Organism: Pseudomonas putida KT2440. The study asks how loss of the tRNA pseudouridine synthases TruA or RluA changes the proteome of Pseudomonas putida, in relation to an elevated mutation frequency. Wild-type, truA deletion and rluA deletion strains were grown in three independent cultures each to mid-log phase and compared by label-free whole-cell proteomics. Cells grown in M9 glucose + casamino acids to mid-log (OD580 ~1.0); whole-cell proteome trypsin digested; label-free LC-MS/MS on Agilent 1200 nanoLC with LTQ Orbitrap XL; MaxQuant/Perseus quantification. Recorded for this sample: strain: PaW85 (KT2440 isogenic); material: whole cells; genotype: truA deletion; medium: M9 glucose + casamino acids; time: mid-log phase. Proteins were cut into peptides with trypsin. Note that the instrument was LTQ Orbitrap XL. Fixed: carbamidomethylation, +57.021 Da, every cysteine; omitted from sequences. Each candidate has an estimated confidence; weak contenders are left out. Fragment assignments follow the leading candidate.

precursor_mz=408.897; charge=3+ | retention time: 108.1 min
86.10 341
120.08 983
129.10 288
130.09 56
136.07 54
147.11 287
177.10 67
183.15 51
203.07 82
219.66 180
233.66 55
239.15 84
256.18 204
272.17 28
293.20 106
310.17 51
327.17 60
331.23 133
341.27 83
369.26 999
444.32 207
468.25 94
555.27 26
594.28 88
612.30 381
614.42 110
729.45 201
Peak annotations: y1 = 147.11, y2 = 310.17, y4 = 468.25, y5 = 555.27, y6 = 612.30, b2 = 256.18, b3 = 369.26, b4 2+ = 233.66, y1-H2O = 129.10, y1-NH3 = 130.09, y6-H2O = 594.28, b2-NH3 = 239.15, b2-NH3 2+ = 120.08, a3 = 341.27, imm L/I = 86.10, imm Y = 136.07
Peptide candidates:
* VRIPFGSGTYK, 99%
PTMs: none
Calculated mass: 1223.6663 Da
Bond coverage: 8 of 10
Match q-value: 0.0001
Protein's organism: Pseudomonas putida
Order not fixed by the main ion series: V1-R2, G8-T9